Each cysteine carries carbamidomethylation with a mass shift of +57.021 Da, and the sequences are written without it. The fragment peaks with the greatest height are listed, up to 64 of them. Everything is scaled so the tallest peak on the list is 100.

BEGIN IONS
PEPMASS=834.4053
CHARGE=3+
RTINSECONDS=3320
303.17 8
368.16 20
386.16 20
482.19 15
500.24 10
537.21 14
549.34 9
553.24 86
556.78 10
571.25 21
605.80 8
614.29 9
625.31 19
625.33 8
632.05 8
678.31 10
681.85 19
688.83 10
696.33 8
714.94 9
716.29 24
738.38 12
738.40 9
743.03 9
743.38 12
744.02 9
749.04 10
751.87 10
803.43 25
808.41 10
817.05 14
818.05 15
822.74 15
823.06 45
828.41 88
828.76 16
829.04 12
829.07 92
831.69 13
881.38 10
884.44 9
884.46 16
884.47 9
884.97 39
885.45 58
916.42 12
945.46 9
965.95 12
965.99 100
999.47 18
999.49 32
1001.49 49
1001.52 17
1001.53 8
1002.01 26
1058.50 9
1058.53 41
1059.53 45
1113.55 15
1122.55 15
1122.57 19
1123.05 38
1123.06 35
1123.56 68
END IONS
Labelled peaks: no ion series assigned
Best candidate: not identified
Neutral mass: 2500.194 Da

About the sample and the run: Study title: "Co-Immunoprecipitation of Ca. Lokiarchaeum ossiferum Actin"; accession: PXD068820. This one is from Candidatus Lokiarchaeum ossiferum. Sample conditions: material: formaldehyde-crosslinked cell lysate; treatment: IgG beads (control); extract: immunoprecipitation, on-bead digest. Proteolysis: trypsin. Instrument = timsTOF HT.